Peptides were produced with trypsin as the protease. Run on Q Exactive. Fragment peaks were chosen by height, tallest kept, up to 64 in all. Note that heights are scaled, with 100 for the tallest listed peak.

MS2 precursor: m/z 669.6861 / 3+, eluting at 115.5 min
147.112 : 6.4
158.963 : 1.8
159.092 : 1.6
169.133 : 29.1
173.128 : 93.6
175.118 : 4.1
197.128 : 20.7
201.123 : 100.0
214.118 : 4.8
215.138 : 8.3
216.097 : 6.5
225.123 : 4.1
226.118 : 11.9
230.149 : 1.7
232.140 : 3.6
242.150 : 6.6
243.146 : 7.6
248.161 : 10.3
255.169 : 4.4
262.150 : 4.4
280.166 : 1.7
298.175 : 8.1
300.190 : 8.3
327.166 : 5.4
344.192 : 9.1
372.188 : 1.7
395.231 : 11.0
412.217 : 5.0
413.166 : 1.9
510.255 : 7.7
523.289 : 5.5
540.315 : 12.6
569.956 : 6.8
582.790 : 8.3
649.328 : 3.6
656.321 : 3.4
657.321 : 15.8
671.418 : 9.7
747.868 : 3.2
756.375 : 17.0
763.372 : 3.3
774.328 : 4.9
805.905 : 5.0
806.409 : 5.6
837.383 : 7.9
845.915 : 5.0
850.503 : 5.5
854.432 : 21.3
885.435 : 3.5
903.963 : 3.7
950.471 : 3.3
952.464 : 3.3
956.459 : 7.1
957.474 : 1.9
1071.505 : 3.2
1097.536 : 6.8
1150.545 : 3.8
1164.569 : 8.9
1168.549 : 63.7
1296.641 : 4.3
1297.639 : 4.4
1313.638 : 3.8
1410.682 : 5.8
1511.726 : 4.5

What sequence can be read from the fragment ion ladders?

The neutral mass of the precursor (m/z 669.6861, 3+) is 2006.036 Da.

Here is the y series, read from the C-terminus and starting from water plus a proton (19.018):
y1 147.112: +128.094 = K
y2 248.161: +101.049 = T
y3 395.231: +147.070 = F
y4 510.255: +115.024 = D
y5 657.321: +147.066 = F
y7 885.435: +228.114 = a gap consistent with D + L/I, or E + V
y8 956.459: +71.024 = A
y9 1071.505: +115.046 = D
y10 1168.549: +97.044 = P
y11 1296.641: +128.092 = K
y12 1410.682: +114.041 = N
y13 1511.726: +101.044 = T
How far from the last y ion to MH+? 495.32 = a stretch that the mass alone does not identify

The b ladder begins at 1.007 (a proton) and is read from the N-terminus:
b2 201.123: +200.116 = a gap consistent with L/I + S, or T + V
b3 300.190: +99.067 = V

From b 300.190, y 1511.726 and the neutral mass: 196.14 = a gap consistent with P + V

Reading, N- to C-terminus: [200.116 Da]V[196.14 Da]TNKPDA[228.114 Da]FDFTK (unresolved stretches are given as masses).

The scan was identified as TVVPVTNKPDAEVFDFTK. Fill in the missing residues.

- TV: calculated 200.116, observed 200.116
- PV: calculated 196.121, observed 196.14
- EV: calculated 228.111, observed 228.114
Its calculated mass is 2006.036 Da, and the precursor gives 2006.036.

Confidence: firm, 99%
Peak annotations:
y1 147.112
y2 248.161
y3 395.231
y4 510.255
y5 657.321
y7 885.435
y8 956.459
y9 1071.505
y10 1168.549
y11 1296.641
y12 1410.682
y13 1511.726
y13(2+) 756.375
y14(2+) 805.905
y15(2+) 854.432
y15(3+) 569.956
y16(2+) 903.963
b2 201.123
b3 300.190
y2-18 230.149
y10-18 1150.545
y15-17(2+) 845.915
a2 173.128
internal VP-28 169.133
internal VP 197.128
internal TN 216.097
internal NK 243.146
internal PVT-18 280.166
internal PVT 298.175
internal TNK 344.192
internal PVTN 412.217
internal PDAE 413.166
internal PVTNK 540.315
y14(2+) iso1 806.409
y11 iso1 1297.639